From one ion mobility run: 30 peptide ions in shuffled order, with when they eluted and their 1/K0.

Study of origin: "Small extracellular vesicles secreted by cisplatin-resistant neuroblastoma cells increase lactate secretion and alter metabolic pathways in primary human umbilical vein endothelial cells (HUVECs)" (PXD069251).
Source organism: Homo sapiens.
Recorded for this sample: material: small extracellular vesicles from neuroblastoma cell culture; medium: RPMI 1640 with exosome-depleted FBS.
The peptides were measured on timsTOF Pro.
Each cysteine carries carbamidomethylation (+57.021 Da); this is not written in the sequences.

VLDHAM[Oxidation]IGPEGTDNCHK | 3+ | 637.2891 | 13.1 min | 0.925
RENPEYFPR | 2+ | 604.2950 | 14.6 min | 0.899
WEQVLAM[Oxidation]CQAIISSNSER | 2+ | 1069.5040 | 35.2 min | 1.191
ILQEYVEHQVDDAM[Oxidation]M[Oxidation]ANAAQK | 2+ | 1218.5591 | 27.8 min | 1.278
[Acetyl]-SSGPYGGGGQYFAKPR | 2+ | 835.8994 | 21.2 min | 1.182
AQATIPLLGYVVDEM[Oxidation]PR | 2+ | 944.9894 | 50.3 min | 1.142
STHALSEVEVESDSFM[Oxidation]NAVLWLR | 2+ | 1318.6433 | 49.8 min | 1.332
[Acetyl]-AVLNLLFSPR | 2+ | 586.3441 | 52.1 min | 0.951
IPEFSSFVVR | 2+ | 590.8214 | 39.5 min | 0.906
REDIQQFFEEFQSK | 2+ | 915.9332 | 42.5 min | 1.101
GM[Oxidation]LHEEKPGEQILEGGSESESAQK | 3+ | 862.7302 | 17.4 min | 0.994
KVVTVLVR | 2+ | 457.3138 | 15.2 min | 0.816
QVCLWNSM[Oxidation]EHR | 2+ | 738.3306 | 18.6 min | 1.000
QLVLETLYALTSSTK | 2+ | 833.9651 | 53.2 min | 1.091
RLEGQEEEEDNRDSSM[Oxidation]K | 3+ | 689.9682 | 7.7 min | 0.903
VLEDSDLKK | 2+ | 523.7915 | 11.0 min | 0.882
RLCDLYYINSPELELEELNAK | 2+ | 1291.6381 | 46.1 min | 1.316
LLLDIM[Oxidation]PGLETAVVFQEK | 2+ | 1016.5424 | 52.9 min | 1.195
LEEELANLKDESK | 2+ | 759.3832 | 20.9 min | 1.068
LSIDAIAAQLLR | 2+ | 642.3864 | 54.8 min | 0.952
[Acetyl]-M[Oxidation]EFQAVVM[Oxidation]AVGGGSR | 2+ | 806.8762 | 48.1 min | 1.104
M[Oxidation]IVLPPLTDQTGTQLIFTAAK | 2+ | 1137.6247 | 51.7 min | 1.291
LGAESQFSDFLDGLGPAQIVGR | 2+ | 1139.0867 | 54.9 min | 1.243
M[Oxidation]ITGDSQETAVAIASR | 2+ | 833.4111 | 23.0 min | 1.069
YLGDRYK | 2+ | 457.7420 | 10.0 min | 0.802
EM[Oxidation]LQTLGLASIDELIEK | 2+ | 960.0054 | 53.7 min | 1.171
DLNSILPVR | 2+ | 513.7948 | 37.7 min | 0.868
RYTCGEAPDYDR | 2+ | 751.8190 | 11.3 min | 0.991
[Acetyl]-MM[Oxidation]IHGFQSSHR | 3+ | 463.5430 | 19.9 min | 0.754
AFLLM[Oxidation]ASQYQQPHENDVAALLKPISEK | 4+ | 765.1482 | 42.9 min | 1.021